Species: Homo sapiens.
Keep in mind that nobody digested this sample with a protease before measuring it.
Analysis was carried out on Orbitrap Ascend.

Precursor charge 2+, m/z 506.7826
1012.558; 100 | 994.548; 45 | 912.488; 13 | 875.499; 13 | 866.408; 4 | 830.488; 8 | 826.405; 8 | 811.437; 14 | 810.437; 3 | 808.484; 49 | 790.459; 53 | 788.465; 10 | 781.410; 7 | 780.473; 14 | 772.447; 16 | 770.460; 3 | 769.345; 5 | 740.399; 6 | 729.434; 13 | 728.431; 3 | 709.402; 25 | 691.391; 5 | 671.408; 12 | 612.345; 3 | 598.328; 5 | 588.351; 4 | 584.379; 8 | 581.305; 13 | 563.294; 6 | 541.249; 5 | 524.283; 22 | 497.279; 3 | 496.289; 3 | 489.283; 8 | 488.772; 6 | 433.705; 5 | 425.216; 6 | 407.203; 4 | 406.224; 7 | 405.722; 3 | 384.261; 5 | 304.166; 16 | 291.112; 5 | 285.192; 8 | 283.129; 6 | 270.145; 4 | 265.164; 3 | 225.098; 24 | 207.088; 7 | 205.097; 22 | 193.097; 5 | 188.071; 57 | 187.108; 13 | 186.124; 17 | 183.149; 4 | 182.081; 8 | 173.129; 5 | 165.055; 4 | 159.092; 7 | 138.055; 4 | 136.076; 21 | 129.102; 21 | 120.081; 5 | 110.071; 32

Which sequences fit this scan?
HSTVVGKVW
Probability correct: 0.99
Not ruled out: nothing close

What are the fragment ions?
{"110.07": "immonium H", "159.09": "immonium W", "205.10": "y1", "207.09": "b2-H2O", "225.10": "b2", "285.19": "int. VGK", "304.17": "y2", "384.26": "int. VVGK", "407.20": "b4-H2O", "425.22": "b4", "489.28": "y4", "496.29": "a5", "524.28": "b5", "563.29": "b6-H2O", "581.31": "b6", "588.35": "y5", "691.39": "b7-H2O", "709.40": "b7", "770.46": "y7-H2O", "788.47": "y7", "790.46": "b8-H2O", "875.50": "y8", "1012.56": "p"}

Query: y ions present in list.
y1, y2, y4, y5, y7 and y8.

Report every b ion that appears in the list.
b2, b4, b5, b6 and b7.

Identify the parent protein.
Gap junction alpha-5 protein (GJA5, P36382), residues 17 to 25.

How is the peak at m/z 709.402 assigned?
The ion observed at m/z 709.402 is b7. It represents the first 7 residues (HSTVVGK), charge 1+.